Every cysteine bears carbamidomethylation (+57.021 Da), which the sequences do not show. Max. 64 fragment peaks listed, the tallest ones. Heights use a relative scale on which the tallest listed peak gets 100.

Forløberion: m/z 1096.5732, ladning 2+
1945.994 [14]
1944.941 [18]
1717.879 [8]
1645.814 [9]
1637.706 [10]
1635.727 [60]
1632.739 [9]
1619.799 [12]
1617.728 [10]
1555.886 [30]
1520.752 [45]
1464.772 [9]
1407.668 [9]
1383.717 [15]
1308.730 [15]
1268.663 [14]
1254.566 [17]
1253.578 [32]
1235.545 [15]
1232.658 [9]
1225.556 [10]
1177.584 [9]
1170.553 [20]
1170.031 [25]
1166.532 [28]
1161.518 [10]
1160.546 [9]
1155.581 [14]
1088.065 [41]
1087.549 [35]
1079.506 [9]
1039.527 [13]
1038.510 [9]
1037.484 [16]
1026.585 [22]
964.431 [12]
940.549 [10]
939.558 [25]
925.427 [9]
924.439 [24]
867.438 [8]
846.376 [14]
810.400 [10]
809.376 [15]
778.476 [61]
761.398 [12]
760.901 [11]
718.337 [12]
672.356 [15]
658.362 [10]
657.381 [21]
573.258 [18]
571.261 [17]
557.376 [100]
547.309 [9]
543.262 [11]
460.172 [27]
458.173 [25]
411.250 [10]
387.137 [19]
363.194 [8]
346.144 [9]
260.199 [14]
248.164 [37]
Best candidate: DTQDIVHDLESPGIDPSIIK
Assignment confidence: 0.99
Theoretical neutral mass: 2191.1008 Da
Intensity explained: 45%
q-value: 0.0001
Annotated peaks:
260.199  y2
460.172  b4
557.376  y5
573.258  b5
760.901  y14++
761.398  y14++ iso1
809.376  b7
939.558  y9
1026.585  y10
1037.484  b9
1087.549  prec-H2O++
1088.065  prec-NH3++
1166.532  b10
1235.545  b11-H2O
1253.578  b11
1383.717  y13
1520.752  b14
1617.728  b15-H2O
1635.727  b15

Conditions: The sample under study is from Homo sapiens. Conditions of this sample: strain: HK-2; material: cells. Digested with trypsin. Acquisition details: instrument Q Exactive, fragmentation HCD.